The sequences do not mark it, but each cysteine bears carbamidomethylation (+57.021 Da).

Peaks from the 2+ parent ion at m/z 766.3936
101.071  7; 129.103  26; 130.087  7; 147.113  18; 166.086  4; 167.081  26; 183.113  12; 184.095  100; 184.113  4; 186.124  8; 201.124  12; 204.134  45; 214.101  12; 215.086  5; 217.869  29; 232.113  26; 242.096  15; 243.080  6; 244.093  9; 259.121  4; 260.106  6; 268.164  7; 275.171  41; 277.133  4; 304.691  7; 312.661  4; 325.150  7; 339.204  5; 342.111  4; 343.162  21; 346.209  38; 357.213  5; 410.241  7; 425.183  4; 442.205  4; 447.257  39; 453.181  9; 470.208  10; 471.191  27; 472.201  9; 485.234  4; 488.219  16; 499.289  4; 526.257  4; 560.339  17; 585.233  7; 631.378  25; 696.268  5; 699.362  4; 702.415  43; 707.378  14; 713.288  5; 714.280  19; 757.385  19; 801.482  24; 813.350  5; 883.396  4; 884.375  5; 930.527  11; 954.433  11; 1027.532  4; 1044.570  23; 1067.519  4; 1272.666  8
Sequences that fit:
#1 QMK[Succinyl]NEVAALTAAGK	99%
Elemental formula: C64H110N18O23S | Theoretical neutral mass: 1530.7712 Da | Precursor error: +0.9 ppm | Intensity explained: 66% | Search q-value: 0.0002 | Species: Mus musculus | Precursor neutral mass: 1530.773 Da | Residues the ladder does not order: Q1-M2
Assignments: 147.113 y1+ | 204.134 y2+ | 275.171 y3+ | 346.209 y4+ | 447.257 y5+ | 560.339 y6+ | 631.378 y7+ | 702.415 y8+ | 801.482 y9+ | 930.527 y10+ | 1044.570 y11+ | 260.106 b2+ | 488.219 b3+ | 129.103 y1-H2O+ | 130.087 y1-NH3+ | 186.124 y2-H2O+ | 242.096 b2-H2O+ | 243.080 b2-NH3+ | 470.208 b3-H2O+ | 471.191 b3-NH3+ | 585.233 b4-NH3+ | 713.288 b5-H2O+ | 714.280 b5-NH3+ | 813.350 b6-NH3+ | 883.396 b7-H2O+ | 884.375 b7-NH3+ | 442.205 b7-H2O++ | 954.433 b8-H2O+ | 1067.519 b9-H2O+ | 101.071 a1+ | 232.113 a2+ | 757.385 parent-H2O++ | 244.093 int NE | 343.162 int K[Succinyl]N | 357.213 int AALT | 472.201 int K[Succinyl]NE

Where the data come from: Sample species: Mus musculus. Recorded for this sample: strain: C57BL/6; material: brain tissue; treatment: sham (saline injection); time: 3 days after surgery; extract: succinyllysine-enriched peptides. Digested with trypsin. Instrument: Q Exactive HF; fragmentation: HCD.